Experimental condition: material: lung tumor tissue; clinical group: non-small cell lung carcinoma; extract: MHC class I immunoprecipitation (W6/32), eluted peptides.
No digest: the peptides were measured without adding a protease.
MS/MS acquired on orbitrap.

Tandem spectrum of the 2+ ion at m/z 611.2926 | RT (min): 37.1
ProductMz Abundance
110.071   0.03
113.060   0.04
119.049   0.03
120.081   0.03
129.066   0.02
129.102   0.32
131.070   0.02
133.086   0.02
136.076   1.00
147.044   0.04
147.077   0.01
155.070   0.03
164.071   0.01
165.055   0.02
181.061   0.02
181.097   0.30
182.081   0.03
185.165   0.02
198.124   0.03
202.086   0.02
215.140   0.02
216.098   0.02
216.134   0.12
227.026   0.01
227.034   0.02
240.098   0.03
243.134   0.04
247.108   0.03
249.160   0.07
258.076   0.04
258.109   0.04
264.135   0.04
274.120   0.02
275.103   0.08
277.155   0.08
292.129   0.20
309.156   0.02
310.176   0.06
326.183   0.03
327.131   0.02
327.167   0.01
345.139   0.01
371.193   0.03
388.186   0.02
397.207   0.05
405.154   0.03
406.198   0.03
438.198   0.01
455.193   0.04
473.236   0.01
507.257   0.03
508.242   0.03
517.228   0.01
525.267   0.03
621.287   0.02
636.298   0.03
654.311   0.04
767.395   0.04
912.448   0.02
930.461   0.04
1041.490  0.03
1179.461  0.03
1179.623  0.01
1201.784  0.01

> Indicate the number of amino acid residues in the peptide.
9 residues.

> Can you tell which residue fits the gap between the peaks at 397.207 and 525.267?
A difference of 128.060 is observed; it matches glutamine (Q), residue mass 128.059.

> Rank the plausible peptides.
YQYLEQSKY - 99%

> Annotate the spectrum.
182.081	y1
310.176	y2
397.207	y3
525.267	y4
654.311	y5
767.395	y6
930.461	y7
292.129	b2
455.193	b3
164.071	y1-H2O
507.257	y4-H2O
508.242	y4-NH3
636.298	y5-H2O
912.448	y7-H2O
1041.490	y8-NH3
274.120	b2-H2O
275.103	b2-NH3
264.135	a2
198.124	int SK-H2O
215.140	int LE-CO
216.098	int QS
216.134	int SK
240.098	int EQ-H2O
243.134	int LE
249.160	int YL-CO
258.109	int EQ
277.155	int YL
327.131	int EQS-H2O
345.139	int EQS
371.193	int LEQ
388.186	int YLE-H2O
406.198	int YLE
473.236	int EQSK
136.076	immonium Y